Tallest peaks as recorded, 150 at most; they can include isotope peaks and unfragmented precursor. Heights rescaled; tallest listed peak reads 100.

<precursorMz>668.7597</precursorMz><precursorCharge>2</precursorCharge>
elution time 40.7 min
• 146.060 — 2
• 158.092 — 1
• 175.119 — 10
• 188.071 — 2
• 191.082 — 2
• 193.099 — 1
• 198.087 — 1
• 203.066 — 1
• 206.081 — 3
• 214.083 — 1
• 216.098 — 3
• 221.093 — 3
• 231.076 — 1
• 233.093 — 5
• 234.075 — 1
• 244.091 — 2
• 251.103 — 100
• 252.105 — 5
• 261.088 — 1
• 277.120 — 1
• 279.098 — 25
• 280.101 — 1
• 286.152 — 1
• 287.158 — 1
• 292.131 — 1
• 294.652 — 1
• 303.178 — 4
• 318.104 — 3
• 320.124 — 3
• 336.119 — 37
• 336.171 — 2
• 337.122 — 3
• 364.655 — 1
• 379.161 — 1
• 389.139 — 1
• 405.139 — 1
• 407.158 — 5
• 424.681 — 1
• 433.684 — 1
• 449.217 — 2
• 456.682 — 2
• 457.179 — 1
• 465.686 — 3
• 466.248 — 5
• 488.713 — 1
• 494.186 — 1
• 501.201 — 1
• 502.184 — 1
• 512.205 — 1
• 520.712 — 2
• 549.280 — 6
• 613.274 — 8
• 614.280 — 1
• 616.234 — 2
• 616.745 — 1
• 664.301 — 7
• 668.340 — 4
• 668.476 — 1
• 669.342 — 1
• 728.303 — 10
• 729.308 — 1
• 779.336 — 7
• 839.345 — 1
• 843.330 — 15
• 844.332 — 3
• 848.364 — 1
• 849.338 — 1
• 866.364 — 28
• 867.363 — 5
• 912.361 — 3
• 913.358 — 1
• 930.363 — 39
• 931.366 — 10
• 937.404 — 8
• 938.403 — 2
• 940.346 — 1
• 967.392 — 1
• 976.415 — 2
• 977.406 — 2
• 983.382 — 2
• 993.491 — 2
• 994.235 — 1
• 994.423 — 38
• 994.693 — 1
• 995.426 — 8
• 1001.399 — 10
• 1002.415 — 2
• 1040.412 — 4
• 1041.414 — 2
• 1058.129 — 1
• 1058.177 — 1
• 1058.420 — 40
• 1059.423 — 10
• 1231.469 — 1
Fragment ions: [(175.119, "y1+"), (303.178, "y2+"), (613.274, "y4+"), (728.303, "y5+"), (364.655, "y5++"), (843.330, "y6+"), (930.363, "y7+"), (465.686, "y7++"), (1001.399, "y8+"), (501.201, "y8++"), (1058.420, "y9+"), (279.098, "b2+"), (336.119, "b3+"), (407.158, "b4+"), (494.186, "b5+"), (158.092, "y1-NH3+"), (286.152, "y2-NH3+"), (449.217, "y3-NH3+"), (549.280, "y4-CH4SO+"), (664.301, "y5-CH4SO+"), (779.336, "y6-CH4SO+"), (866.364, "y7-CH4SO+"), (433.684, "y7-CH4SO++"), (456.682, "y7-H2O++"), (937.404, "y8-CH4SO+"), (983.382, "y8-H2O+"), (994.423, "y9-CH4SO+"), (1040.412, "y9-H2O+"), (520.712, "y9-H2O++"), (261.088, "b2-H2O+"), (251.103, "a2+"), (379.161, "a4+"), (193.099, "int(YG-CO)"), (198.087, "int(GAS-H2O)"), (203.066, "int(SD)"), (216.098, "int(GAS)"), (221.093, "int(YG)"), (292.131, "int(YQ)"), (252.105, "a2+ isotope"), (280.101, "b2+ isotope"), (337.122, "b3+ isotope"), (614.280, "y4+ isotope"), (729.308, "y5+ isotope"), (844.332, "y6+ isotope"), (867.363, "y7-CH4SO+ isotope"), (931.366, "y7+ isotope"), (938.403, "y8-CH4SO+ isotope"), (995.426, "y9-CH4SO+ isotope"), (1041.414, "y9-H2O+ isotope"), (1059.423, "y9+ isotope")]
Suggested sequence: DYGASDDM[Oxidation]YQR - 99%
Mods: oxidation on M8
Chemical formula: C54H77N15O23S
Backbone bonds with an ion: 8 of 10
Taxon: Ramazzottius varieornatus
Observed mass: 1335.505 Da

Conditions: Species listed for the study: Ramazzottius varieornatus and Hypsibius exemplaris. Experimental condition: material: storage cells; treatment: starved 48 h. The protease used was trypsin. These are HCD spectra acquired on Orbitrap Exploris 480.